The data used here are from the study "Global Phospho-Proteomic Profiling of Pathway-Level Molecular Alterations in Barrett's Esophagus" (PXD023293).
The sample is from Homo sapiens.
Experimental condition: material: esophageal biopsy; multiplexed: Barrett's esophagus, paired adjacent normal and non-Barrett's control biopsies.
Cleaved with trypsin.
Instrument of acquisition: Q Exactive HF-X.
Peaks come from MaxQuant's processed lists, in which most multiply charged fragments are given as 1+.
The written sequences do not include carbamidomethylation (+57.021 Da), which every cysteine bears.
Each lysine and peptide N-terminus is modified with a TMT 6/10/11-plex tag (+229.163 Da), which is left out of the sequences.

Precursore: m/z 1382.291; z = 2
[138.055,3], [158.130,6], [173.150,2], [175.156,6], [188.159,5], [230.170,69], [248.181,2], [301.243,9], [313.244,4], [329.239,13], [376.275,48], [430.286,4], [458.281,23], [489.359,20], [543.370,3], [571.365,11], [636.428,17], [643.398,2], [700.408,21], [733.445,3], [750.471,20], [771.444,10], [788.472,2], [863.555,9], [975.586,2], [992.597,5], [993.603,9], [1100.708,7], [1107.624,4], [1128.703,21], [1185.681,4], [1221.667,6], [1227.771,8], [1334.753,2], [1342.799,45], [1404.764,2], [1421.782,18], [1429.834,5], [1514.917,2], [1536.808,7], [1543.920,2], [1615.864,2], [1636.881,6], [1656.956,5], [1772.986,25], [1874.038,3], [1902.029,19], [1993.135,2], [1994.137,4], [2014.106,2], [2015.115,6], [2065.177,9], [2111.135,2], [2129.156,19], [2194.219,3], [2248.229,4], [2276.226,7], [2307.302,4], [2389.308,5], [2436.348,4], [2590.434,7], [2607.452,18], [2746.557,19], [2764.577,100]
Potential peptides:
#1 VELEAKVDSLNDEINFLK - secure, 99%
Mods: only the fixed ones | Chemical formula: C116[13C]12H210N25[15N]3O38 | Monoisotopic mass: 2762.5674 Da | Intensity explained: 59% | Backbone bonds with an ion: 17 of 17 | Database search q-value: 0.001 | Protein: Keratin, type II cytoskeletal 4 (KRT4, P19013) | Residues: 256-273 | Species: Homo sapiens | Precursor neutral mass: 2762.567 Da | Order not fixed by the main ion series: none
Interpreted peaks:
cleaved tag	230.170
a1	301.243
b1	329.239
y1	376.275
a2	430.286
b2	458.281
y2	489.359
a3	543.370
b3	571.365
y3	636.428
int. AKVD	643.398
b4	700.408
y4-NH3	733.445
y4	750.471
b5	771.444
y5	863.555
y6	992.597
a6	1100.708
y7	1107.624
b6	1128.703
y8	1221.667
b7	1227.771
y9	1334.753
b8	1342.799
y10-NH3	1404.764
y10	1421.782
b9	1429.834
y11	1536.808
b11	1656.956
y13	1993.135
y13 isotope	1994.137
b14	2014.106
b14 isotope	2015.115
b15-NH3	2111.135